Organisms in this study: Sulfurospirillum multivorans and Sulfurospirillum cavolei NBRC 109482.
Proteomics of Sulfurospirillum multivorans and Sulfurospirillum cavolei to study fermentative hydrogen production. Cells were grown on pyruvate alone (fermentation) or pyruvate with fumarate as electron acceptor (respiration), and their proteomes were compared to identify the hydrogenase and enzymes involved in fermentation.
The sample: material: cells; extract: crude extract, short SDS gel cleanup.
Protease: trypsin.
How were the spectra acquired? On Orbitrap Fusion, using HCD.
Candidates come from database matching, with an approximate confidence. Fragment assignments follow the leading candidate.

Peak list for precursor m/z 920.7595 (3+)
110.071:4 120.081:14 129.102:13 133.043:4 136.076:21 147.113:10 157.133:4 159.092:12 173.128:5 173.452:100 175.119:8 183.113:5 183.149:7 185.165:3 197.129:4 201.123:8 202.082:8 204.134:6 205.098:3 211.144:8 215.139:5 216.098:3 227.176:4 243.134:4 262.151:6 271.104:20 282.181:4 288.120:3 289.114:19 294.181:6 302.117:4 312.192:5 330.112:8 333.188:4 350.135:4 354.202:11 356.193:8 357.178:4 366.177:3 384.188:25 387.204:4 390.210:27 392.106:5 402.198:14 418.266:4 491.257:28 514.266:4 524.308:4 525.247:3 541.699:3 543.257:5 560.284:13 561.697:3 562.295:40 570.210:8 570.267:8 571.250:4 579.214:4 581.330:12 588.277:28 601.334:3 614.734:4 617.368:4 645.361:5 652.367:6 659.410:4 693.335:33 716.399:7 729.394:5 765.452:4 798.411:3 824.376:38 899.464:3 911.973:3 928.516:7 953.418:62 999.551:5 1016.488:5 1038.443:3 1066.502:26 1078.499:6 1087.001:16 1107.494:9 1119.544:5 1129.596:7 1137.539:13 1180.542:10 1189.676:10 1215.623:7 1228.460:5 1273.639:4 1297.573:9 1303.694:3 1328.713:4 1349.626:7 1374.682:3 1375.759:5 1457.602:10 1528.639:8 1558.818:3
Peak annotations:
imm. C(cam) 133.043
imm. Y 136.076
imm. W 159.092
int(SL-CO) 173.128
y_1 175.119
int(SL-H2O) 183.113
int(PL-CO) 183.149
int(LT-H2O) 197.129
int(SL) 201.123
b_2 202.082
int(PL) 211.144
int(LT) 215.139
int(GAS) 216.098
int(IE) 243.134
y_2 262.151
b_3-H2O 271.104
b_3 289.114
int(PLT-H2O) 294.181
int(PLT) 312.192
y_3 333.188
b_4-H2O 384.188
int(SLW) 387.204
y_4 390.210
int(AC[Carbamidomethyl]C[Carbamidomethyl]) 392.106
b_4 402.198
y_5 491.257
y_10-NH3^2 525.247
a_5 560.284
y_6 562.295
b_5-H2O 570.267
b_5-NH3 571.250
b_5 588.277
int(PLTYGL) 645.361
y_7 693.335
b_7 798.411
y_8 824.376
b_8 899.464
y_9 953.418
y_10 1066.502
y_20^2 1087.001
b_10 1119.544
y_11 1137.539
y_12 1297.573
y_13 1457.602
y_14 1528.639
Possible identities: {"SNSLWPLTYGLAC[Carbamidomethyl]C[Carbamidomethyl]AIEMMATGASR": 0.99}
Monoisotopic mass: 2759.2539 Da
Intensity explained: 60%
Taxon: Sulfurospirillum multivorans
Order not shown by the fragments: S1-N2, P6-L7, Y9-G10